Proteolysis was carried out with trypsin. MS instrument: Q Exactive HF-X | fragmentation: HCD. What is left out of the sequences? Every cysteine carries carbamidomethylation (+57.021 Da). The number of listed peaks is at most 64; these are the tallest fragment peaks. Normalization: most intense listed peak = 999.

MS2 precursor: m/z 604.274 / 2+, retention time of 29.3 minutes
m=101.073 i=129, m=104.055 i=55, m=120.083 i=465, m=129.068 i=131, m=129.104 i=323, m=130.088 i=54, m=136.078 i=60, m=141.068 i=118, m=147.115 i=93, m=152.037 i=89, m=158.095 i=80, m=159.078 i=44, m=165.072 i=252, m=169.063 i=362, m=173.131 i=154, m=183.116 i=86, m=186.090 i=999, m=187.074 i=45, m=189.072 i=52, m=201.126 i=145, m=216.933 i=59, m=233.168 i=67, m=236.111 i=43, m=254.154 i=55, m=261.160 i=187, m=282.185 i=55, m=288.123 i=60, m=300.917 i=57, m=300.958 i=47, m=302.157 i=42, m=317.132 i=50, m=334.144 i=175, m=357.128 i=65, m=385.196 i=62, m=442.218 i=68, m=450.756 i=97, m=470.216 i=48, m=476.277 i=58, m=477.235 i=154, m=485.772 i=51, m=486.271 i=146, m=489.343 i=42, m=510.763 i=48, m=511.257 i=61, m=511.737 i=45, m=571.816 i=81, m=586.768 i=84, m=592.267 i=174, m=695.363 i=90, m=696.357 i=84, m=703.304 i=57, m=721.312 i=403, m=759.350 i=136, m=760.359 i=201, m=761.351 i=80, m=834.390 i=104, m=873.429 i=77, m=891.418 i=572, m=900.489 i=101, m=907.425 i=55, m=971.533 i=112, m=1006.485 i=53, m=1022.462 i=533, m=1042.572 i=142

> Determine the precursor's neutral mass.
Subtract 1.00728 from the m/z and multiply the result by 2: 1206.533 Da.

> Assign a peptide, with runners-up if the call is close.
GQMGIEDSENK
ID confidence: 99%

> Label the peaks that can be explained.
101.07 = Imm-Q; 104.06 = Imm-M; 129.10 = y1-18; 130.09 = y1-17; 147.12 = y1; 158.10 = a2; 169.06 = b2-17; 186.09 = b2; 189.07 = internal MG; 261.16 = y2; 288.12 = y5-17^2; 302.16 = internal MGI; 317.13 = b3; 357.13 = b4-17; 470.22 = b5-17; 477.24 = y4; 511.74 = y9^2; 592.27 = y5; 703.30 = y6-18; 721.31 = y6; 834.39 = y7; 891.42 = y8; 1022.46 = y9

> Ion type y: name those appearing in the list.
y1, y2, y4, y5, y6, y7, y8 and y9.

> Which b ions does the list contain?
b2 and b3.

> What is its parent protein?
Penicillin-binding protein (BTBSAS_30099, A0A1D2KPS3, Brochothrix thermosphacta), residues 194 to 204.

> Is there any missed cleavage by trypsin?
Missed sites: 0.